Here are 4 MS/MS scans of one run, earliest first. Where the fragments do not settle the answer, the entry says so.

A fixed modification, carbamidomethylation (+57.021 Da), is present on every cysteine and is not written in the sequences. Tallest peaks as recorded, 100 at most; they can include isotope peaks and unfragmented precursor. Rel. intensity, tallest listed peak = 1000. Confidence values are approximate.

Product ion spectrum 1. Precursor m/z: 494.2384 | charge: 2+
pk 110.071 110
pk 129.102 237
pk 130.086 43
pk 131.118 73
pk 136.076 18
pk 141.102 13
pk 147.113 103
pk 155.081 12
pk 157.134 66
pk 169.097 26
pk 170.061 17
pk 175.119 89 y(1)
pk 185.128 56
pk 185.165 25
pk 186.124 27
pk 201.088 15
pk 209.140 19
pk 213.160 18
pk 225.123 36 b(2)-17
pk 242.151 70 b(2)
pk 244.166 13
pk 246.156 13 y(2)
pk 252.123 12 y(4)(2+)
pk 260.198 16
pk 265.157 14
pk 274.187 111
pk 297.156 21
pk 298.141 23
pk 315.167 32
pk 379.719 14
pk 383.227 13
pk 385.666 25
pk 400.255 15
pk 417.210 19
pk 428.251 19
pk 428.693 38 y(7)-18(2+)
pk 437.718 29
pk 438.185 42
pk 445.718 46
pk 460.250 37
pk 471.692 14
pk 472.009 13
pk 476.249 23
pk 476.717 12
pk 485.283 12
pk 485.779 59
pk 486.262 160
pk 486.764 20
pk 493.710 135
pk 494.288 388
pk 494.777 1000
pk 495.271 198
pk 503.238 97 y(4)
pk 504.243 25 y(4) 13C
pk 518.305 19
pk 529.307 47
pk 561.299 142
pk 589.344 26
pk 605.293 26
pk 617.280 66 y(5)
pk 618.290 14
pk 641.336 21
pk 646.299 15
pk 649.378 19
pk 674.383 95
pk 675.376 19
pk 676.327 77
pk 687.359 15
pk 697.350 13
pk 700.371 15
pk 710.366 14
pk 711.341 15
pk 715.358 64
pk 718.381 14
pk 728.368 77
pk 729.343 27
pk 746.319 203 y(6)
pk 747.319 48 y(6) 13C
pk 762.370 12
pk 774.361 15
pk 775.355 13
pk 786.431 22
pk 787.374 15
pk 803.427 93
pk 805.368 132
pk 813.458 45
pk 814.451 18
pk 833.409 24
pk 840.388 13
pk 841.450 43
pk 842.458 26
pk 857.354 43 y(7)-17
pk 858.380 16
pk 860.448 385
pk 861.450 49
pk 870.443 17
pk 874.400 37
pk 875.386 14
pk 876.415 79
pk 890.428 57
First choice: LQENPCAR
Reliability: firm, 99%
Probable second peptide in the scan: KGEITGEVR (2+, m/z 494.77): 186.124 (b(2)) | 274.187 (y(2)) | 315.167 (b(3)) | 428.251 (b(4)) | 460.250 (y(4)) | 561.299 (y(5)) | 674.383 (y(6)) | 715.358 (b(7)) | 803.427 (y(7)) | 860.448 (y(8))

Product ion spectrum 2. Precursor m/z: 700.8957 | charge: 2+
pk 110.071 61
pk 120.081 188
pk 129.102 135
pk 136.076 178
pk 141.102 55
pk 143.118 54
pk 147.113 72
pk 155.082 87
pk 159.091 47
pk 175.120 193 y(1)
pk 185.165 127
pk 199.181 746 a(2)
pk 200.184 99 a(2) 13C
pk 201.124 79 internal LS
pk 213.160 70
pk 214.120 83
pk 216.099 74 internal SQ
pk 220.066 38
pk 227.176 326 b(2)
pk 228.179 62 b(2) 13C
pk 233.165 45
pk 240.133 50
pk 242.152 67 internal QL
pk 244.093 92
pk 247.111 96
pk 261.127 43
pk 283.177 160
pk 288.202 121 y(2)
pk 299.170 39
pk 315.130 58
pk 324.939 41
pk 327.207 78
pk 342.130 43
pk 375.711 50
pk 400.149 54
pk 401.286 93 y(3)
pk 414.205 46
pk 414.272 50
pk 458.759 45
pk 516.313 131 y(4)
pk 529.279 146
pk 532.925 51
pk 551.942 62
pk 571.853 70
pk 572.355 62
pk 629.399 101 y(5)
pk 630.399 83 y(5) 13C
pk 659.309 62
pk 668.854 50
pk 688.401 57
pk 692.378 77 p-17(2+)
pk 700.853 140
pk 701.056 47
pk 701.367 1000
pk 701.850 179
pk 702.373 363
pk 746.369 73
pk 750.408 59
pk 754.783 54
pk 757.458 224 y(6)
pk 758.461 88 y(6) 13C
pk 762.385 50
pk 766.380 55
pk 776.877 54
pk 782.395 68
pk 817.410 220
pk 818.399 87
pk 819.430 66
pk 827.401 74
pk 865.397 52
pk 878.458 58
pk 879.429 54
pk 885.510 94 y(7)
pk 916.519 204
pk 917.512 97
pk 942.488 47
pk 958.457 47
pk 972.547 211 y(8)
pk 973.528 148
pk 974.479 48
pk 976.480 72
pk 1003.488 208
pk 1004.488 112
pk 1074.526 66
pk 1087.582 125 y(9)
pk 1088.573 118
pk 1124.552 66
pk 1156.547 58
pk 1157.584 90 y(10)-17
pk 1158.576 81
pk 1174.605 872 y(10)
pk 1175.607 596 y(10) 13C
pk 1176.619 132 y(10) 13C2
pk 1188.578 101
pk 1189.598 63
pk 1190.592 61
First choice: LLSDSQQLDILR
Reliability: good, 90%

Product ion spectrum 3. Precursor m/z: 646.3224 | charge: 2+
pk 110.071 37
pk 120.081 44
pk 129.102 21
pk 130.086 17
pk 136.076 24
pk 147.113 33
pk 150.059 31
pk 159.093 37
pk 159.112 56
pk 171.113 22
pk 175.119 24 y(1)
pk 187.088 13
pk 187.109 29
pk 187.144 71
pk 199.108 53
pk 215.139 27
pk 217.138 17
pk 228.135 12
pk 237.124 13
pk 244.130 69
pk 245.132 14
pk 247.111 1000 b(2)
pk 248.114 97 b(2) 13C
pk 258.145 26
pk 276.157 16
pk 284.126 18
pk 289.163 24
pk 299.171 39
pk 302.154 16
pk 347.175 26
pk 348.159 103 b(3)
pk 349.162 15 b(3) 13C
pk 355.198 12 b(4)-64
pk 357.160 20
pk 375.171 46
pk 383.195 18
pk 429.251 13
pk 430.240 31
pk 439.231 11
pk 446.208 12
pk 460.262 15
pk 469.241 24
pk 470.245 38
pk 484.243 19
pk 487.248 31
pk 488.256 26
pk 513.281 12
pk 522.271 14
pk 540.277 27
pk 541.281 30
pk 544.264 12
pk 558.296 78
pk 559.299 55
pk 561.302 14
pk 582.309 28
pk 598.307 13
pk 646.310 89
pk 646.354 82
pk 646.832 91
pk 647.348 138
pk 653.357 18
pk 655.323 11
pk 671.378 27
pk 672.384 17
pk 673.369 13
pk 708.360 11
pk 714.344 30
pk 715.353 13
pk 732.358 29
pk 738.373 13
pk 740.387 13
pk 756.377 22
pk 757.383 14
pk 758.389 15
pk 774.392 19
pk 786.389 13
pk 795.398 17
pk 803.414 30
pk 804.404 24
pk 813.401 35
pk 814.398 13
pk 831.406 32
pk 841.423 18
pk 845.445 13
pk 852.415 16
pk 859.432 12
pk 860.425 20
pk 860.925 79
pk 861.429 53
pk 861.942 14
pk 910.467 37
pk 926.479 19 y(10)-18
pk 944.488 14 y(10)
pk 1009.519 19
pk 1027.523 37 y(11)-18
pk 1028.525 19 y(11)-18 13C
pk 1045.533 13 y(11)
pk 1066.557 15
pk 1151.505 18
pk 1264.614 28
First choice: VM(+15.99)TASGSSSPVPR
Reliability: fair, 70%

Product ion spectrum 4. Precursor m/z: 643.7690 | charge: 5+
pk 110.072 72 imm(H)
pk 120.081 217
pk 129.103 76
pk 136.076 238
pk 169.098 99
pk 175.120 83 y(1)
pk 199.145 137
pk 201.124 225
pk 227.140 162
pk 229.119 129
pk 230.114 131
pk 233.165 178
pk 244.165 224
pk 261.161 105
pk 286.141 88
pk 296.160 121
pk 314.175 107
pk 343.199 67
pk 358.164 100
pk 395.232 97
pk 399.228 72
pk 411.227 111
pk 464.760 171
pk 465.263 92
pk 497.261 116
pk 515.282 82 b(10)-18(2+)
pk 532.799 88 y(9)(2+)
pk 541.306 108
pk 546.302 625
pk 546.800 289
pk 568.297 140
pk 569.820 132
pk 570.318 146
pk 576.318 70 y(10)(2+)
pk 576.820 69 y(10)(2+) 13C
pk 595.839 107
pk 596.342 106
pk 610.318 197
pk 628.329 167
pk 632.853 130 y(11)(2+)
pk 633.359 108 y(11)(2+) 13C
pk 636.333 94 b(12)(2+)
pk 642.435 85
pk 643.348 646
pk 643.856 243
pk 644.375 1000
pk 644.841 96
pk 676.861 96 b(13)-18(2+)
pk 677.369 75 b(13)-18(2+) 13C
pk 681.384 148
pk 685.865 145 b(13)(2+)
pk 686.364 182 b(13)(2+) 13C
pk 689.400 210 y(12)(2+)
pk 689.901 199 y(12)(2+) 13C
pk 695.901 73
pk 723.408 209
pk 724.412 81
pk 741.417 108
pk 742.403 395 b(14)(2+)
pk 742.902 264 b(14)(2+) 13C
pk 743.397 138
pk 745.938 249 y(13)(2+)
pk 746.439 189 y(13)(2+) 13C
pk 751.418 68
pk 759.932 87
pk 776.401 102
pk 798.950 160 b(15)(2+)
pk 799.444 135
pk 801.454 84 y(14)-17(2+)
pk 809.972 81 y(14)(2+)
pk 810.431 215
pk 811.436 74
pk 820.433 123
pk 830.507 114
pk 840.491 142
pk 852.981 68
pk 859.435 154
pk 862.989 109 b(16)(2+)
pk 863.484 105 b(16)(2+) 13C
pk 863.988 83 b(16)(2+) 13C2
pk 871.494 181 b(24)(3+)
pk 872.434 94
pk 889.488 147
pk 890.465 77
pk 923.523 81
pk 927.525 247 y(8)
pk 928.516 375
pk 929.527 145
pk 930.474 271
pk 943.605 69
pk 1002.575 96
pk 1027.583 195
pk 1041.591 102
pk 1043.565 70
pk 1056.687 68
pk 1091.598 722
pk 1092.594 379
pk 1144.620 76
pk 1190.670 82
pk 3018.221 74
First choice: TPVHVAISNQHSVIIQLLISHPNIELSVR
Reliability: good, 90%

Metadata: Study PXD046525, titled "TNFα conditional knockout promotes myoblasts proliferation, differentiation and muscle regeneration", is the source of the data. Organism(s): Mus musculus. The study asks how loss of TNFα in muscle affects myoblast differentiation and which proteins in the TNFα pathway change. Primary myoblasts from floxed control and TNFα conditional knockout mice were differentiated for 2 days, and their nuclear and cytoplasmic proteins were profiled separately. The sample: material: primary myoblasts; genotype: floxed control (Tnf flox); time: 2 days differentiation; extract: cytoplasmic protein fraction. Peptides were produced with trypsin as the protease. Acquisition: HCD on Orbitrap Exploris 480.